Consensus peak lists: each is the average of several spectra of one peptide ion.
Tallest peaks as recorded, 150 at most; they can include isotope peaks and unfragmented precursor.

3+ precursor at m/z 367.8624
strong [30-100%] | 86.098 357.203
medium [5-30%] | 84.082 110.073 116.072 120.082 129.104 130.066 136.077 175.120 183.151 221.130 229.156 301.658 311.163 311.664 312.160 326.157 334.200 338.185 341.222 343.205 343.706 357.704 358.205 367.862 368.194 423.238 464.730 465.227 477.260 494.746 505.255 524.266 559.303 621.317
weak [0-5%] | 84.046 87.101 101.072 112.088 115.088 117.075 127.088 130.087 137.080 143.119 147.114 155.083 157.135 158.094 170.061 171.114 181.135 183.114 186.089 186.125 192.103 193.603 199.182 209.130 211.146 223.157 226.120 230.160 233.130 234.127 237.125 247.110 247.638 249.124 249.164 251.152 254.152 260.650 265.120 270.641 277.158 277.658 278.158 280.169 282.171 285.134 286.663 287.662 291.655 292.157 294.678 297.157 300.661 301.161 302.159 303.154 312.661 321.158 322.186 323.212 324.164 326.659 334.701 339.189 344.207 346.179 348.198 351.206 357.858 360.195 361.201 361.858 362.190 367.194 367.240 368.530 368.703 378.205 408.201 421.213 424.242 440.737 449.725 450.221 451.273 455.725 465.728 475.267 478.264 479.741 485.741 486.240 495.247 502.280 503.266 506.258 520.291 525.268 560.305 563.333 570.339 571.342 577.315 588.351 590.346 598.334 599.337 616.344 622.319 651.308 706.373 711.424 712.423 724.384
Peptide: IYTFGPTFR
Posterior probability: 0.99
Mods: none
Calculated monoisotopic mass: 1100.5655 Da
Share of listed intensity explained: 30%
Protein match: Asparagine--tRNA ligase (asnS, P0A8M0)
Organism: Escherichia coli
Order not fixed by the main ion series: I1-Y2
Ions assigned: 86.098 immonium L/I | 87.101 immonium L/I+i | 112.088 immonium R-17 | 120.082 immonium F | 136.077 immonium Y | 137.080 immonium Y+i | 158.094 y1-17 | 175.120 y1 | 249.164 a2 | 260.650 y4^2 | 277.158 b2 | 322.186 y2 | 346.179 PTF internal | 360.195 b3-18 | 361.858 p-18^3 | 362.190 p-17^3 | 367.862 p^3 | 368.194 p^3+i | 368.530 p^3+2i | 378.205 b3 | 423.238 y3 | 424.242 y3+i | 485.741 y8-18^2 | 486.240 y8-18^2+i | 502.280 y4-18 | 503.266 y4-17 | 520.291 y4 | 559.303 y5-18 | 560.305 y5-18+i | 577.315 y5 | 706.373 y6-18 | 724.384 y6

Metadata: The sample is from Escherichia coli. Tandem mass spectra were obtained by HCD.